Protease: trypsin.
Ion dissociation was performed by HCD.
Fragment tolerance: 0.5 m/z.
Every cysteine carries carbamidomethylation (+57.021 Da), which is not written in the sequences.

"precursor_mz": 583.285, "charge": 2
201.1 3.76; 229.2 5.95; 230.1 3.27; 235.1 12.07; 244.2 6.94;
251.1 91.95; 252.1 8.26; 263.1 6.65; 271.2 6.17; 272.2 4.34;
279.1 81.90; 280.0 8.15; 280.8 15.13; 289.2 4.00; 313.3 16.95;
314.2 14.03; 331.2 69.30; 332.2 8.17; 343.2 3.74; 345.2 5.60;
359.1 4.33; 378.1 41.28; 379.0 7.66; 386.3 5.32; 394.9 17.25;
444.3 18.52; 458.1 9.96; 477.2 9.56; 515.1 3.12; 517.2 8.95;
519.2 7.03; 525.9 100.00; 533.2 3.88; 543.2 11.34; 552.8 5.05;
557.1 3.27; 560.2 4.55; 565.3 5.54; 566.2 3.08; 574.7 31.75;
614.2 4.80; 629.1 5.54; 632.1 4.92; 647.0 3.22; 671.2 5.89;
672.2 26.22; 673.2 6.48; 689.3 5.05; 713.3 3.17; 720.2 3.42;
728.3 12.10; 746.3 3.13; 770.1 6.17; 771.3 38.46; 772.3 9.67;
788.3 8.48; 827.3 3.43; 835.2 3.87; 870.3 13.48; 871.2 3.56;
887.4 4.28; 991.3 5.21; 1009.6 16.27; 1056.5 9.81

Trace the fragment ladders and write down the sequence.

The 2+ precursor at m/z 583.285 corresponds to a neutral mass of 1164.555 Da.

y series, C-terminal end first, starting from the mass of water plus a proton (19.018):
y2 331.2: +312.2 = perhaps R + R
y4 560.2: +229.0 = a mass that would fit D + N, or K/Q + T
y5 689.3: +129.1 = E
y6 788.3: +99.0 = V
y7 887.4: +99.1 = V
Step from the last y ion to MH+: 278.2 = a mass that would fit D + Y, or F + M, or M + M(+15.99)

Here is the b series, read from the N-terminus and starting from a proton (1.007):
b2 279.1: +278.1 = a mass that would fit D + Y, or F + M, or M + M(+15.99)
b3 378.1: +99.0 = V
b4 477.2: +99.1 = V
b6 720.2: +243.0 = a mass that would fit D + K/Q, or E + N, or G + W, or R + S
b8 991.3: +271.1 = a mass that would fit D + R
The last b ion falls 156.3 short of MH+ minus water, which corresponds to R

Across the two ladders, b 720.2 to the complement of y 560.2: 113.8 = N
Across the two ladders, b 720.2 to the complement of y 331.2: 115.2 = D
Across the two ladders, b 991.3 to the complement of y 331.2: 155.9 = R

Putting the steps together: (278.1 Da)VVENDRR. This is not a full sequence.

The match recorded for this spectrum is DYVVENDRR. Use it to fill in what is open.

278.1: DY, 278.090 by calculation
Peptide mass: 1164.552 Da (calculated).

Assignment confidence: confident
Annotated peaks: 251.1 (a2+), 279.1 (b2+), 280.8 (y4++), 331.2 (y2+), 345.2 (y5++), 378.1 (b3+), 379.0 (b3+ isotope), 394.9 (y6++), 444.3 (y7++), 477.2 (b4+), 525.9 (y8++), 543.2 (y4-NH3+), 560.2 (y4+), 574.7 (p-H2O++), 671.2 (y5-H2O+), 672.2 (y5-NH3+), 673.2 (y5-NH3+ isotope), 689.3 (y5+), 720.2 (b6+), 788.3 (y6+), 887.4 (y7+), 991.3 (b8+)